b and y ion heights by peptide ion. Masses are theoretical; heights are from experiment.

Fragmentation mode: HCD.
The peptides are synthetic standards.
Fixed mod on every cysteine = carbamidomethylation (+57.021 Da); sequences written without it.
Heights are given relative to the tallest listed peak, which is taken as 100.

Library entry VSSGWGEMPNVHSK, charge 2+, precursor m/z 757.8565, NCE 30
147.113   10 "y1" / 187.108   12 "b2" / 234.145   17 "y2" / 371.204   34 "y3" / 470.272   8 "y4" / 471.229   2 "y8^2" /
517.241   8 "b5" / 574.262   3 "b6" / 592.779   14 "y10^2" / 621.290   14 "y11^2" / 681.368   87 "y6" / 703.305   4 "b7" /
708.322   19 "y13^2" / 812.408   41 "y7" / 834.345   4 "b8" / 941.451   19 "y8" / 998.472   100 "y9" / 1184.552   17 "y10" /
1241.573   12 "y11" / 1328.605   12 "y12" / 1415.637   2 "y13"

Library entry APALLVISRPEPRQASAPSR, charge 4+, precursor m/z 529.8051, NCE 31
169.097   14 "b2" / 175.119   2 "y1" / 240.134   5 "b3" / 353.218   3 "b4" / 480.255   2 "y13^3" / 485.265   40 "y9^2" /
517.950   5 "y14^3" / 550.973   21 "y15^3" / 588.310   1 "y6" / 588.667   38 "y16^3" / 598.313   3 "y11^2" / 626.362   50 "y17^3" /
650.041   100 "y18^3" / 682.392   27 "y19^3"

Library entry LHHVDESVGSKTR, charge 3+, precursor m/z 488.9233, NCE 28
175.119   1 "y1" / 251.150   34 "b2" / 274.661   8 "y5^2" / 276.167   2 "y2" / 301.656   2 "b5^2" / 324.195   4 "y6^2" /
366.177   2 "b6^2" / 367.711   5 "y7^2" / 388.209   5 "b3" / 404.262   1 "y3" / 409.693   7 "b7^2" / 432.233   4 "y8^2" /
459.227   3 "b8^2" / 487.278   1 "b4" / 489.746   8 "y9^2" / 491.294   5 "y4" / 539.280   14 "y10^2" / 548.315   28 "y5" /
602.305   3 "b5" / 607.810   100 "y11^2" / 647.383   4 "y6" / 676.339   3 "y12^2" / 731.347   2 "b6" / 734.416   3 "y7" /
818.379   6 "b7" / 863.458   2 "y8" / 978.485   9 "y9" / 1077.553   2 "y10"

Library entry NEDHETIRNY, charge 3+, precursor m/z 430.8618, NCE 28
182.081   18 "y1" / 244.093   5 "b2" / 283.158   4 "y4^2" / 296.124   5 "y2" / 333.682   1 "y5^2" / 420.180   2 "b7^2" /
452.225   100 "y3" / 466.733   33 "y7^2" / 496.179   2 "b4" / 498.231   7 "b8^2" / 524.246   76 "y8^2" / 555.252   4 "b9^2" /
565.309   43 "y4" / 588.768   35 "y9^2" / 666.357   31 "y5" / 726.269   1 "b6" / 795.400   24 "y6" / 932.458   2 "y7"